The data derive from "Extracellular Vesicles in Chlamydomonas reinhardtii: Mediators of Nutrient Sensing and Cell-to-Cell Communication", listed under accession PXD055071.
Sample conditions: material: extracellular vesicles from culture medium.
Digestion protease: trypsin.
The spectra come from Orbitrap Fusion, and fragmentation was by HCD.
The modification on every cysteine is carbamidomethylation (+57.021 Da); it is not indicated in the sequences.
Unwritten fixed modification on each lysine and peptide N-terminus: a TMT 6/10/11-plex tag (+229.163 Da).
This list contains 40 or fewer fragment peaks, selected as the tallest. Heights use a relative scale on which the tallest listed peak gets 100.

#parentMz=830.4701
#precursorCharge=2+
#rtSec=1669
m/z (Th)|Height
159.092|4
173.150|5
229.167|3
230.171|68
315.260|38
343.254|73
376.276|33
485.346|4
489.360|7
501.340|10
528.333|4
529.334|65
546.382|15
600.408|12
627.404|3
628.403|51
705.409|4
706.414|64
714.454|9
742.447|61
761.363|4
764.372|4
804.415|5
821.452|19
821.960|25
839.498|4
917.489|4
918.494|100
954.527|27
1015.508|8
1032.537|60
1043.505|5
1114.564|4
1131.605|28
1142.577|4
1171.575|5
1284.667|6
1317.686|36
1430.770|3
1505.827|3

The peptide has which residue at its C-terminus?
K, that is, lysine.

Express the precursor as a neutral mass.
First m/z − 1.00728, then × 2: 1658.926 Da.

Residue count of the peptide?
Its length is 10 residues.

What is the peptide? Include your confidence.
IWVNPDCGLK
Reliability: 99%
Also possible: none in contention

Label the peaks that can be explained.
{"y1+": 376.276, "y2+": 489.360, "y3+": 546.382, "y4+": 706.414, "y6+": 918.494, "y7+": 1032.537, "y8+": 1131.605, "y9+": 1317.686, "b1+": 343.254, "b2+": 529.334, "b3+": 628.403, "b4+": 742.447, "b5+": 839.498, "b6+": 954.527, "b7+": 1114.564, "b8+": 1171.575, "b9+": 1284.667, "y5-NH3+": 804.415, "y7-NH3+": 1015.508, "a1+": 315.260, "a2+": 501.340, "a3+": 600.408, "a4+": 714.454, "p-NH3++": 821.960, "W immonium": 159.092, "whole tag": 230.171}

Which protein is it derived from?
5-methyltetrahydropteroyltriglutamate--homocysteine methyltransferase (Q39586), residues 738 to 747; the same sequence is also encoded elsewhere (other genes: 1).

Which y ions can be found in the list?
y1, y2, y3, y4, y6, y7, y8 and y9.